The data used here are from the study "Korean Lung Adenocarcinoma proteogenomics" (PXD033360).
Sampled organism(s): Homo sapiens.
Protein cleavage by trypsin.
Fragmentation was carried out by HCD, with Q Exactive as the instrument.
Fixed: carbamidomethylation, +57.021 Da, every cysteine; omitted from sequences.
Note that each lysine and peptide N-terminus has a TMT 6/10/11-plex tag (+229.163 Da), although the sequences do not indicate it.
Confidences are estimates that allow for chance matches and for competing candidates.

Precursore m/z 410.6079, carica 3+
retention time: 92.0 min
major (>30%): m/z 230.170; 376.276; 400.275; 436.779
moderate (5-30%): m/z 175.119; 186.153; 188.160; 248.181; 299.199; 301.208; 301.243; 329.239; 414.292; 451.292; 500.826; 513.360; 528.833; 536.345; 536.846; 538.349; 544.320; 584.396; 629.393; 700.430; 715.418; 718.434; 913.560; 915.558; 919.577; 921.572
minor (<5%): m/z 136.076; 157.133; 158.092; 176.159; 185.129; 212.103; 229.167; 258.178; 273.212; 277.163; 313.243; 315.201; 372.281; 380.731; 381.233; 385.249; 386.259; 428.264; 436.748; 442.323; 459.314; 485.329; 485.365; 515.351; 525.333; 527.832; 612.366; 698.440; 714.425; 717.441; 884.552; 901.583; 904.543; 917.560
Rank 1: VALANRK [very high, 99%]
Chemical formula: C49[13C]8H102N14[15N]2O13; Monoisotopic mass: 1228.8021 Da; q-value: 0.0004; Order taken from the database: none
Assignments: 376.276 [y1], 901.583 [y6], 451.292 [y6^2], 329.239 [b1], 400.275 [b2], 513.360 [b3], 584.396 [b4], 698.440 [b5], 515.351 [y2-NH3], 258.178 [y2-NH3^2], 629.393 [y3-NH3], 315.201 [y3-NH3^2], 700.430 [y4-NH3], 884.552 [y6-NH3], 301.243 [a1], 372.281 [a2], 485.365 [a3], 230.170 [cleaved tag]